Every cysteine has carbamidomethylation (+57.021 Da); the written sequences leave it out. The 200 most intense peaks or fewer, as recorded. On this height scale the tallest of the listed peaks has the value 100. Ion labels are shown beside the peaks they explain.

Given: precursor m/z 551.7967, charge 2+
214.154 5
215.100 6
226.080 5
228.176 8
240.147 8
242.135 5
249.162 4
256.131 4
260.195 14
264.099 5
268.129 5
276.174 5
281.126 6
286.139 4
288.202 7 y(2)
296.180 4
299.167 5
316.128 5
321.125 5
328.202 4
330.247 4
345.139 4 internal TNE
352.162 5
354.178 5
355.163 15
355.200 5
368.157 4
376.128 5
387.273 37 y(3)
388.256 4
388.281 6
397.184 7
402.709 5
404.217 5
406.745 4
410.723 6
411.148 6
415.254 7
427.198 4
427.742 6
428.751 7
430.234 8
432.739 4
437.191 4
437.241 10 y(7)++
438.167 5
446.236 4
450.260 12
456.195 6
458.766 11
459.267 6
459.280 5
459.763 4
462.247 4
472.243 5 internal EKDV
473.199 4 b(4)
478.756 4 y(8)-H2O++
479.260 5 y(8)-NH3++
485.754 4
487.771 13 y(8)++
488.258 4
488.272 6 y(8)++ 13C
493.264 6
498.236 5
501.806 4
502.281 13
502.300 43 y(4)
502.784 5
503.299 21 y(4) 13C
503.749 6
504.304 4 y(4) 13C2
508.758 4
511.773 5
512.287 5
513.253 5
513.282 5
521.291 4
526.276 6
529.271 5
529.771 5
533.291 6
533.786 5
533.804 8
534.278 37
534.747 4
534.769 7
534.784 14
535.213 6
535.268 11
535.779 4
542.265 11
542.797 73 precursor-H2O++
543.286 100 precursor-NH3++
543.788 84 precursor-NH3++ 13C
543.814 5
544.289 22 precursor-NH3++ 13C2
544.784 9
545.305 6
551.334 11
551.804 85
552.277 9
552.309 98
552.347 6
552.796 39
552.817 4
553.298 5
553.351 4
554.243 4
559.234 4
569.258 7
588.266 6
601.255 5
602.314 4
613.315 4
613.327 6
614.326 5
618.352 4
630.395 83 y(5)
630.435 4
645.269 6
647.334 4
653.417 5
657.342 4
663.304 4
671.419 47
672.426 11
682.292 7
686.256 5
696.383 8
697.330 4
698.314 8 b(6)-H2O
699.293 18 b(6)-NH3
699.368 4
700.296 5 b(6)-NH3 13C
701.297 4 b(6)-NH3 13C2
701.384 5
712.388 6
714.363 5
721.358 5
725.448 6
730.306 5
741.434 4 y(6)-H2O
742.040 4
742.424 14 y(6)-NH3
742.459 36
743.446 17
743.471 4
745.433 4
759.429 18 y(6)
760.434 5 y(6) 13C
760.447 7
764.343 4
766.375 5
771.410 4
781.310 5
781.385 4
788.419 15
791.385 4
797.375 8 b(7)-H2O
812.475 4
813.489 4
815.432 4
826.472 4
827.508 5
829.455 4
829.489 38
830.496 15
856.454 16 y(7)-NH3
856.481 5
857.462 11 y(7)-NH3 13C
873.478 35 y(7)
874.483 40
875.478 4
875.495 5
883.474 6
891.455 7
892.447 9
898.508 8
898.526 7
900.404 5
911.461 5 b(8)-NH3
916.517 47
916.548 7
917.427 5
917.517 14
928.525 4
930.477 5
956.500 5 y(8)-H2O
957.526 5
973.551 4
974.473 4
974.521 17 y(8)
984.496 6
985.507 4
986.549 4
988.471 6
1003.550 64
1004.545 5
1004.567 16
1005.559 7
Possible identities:
1) QTNEKDVLR | confident, 99%
Modified residues: none; Formula: C45H79N15O17; Calculated mass: 1101.5778 Da; Precursor error: +0.9 ppm; Intensity explained: 32%; Measured neutral mass: 1101.579 Da; Stretches of unproven order: L8-R9

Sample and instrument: Biological source: Adineta vaga. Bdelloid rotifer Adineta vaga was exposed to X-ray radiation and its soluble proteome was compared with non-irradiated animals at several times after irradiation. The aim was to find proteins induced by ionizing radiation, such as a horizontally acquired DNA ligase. Digestion: trypsin. Measured on timsTOF Pro.